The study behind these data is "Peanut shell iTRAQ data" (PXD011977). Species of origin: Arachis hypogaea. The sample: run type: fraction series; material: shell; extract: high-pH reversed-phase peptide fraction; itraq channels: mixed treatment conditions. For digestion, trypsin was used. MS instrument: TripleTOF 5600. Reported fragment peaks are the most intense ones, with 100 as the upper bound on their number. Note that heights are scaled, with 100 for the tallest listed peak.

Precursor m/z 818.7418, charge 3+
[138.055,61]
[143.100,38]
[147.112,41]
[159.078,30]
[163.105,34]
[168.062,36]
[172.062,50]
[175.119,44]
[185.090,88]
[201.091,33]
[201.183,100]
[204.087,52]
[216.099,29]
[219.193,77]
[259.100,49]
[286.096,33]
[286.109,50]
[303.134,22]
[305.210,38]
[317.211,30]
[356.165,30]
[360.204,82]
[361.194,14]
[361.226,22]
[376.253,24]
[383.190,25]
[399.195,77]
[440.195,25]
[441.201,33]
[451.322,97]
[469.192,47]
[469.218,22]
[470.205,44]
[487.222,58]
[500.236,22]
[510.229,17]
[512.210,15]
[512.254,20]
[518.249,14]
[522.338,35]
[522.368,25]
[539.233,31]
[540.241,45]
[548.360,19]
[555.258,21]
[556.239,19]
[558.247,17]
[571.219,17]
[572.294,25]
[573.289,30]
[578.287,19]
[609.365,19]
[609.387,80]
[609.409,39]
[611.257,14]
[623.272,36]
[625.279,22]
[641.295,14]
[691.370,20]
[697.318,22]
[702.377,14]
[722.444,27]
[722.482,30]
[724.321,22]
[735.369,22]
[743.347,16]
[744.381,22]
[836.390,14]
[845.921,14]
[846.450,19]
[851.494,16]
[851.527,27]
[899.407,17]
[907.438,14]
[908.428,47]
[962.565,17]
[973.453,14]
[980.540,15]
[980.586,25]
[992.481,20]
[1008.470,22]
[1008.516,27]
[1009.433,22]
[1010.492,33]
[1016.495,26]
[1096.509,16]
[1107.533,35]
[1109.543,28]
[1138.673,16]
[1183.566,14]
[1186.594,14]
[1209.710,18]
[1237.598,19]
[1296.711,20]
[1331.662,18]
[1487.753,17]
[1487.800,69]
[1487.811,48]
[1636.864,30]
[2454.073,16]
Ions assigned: 451.322 y1 +K[iTRAQ8plex] | 522.368 y2 +A | 609.387 y3 +S | 722.482 y4 +L | 851.527 y5 +E | 980.540 y6 +E | 1296.711 y10 | 185.090 b2 +[Acetyl]-AA | 487.222 b5 +SNT | 558.247 b6 +A | 962.565 y6-18 | 540.241 b6-18 | 641.295 b7-18
Assignment: [Acetyl]-AASNTATTPSVDSASAEELSAK[iTRAQ8plex], 90%
Modifications: acetylation on the N-terminus and an iTRAQ 8-plex tag on K22; Theoretical neutral mass: 2453.2076 Da; Explained intensity: 17%; Bonds covered: 10 of 21; Measured neutral mass: 2453.204 Da; Order taken from the database: A1-A2, S3-T5, T7-D12, S13-A16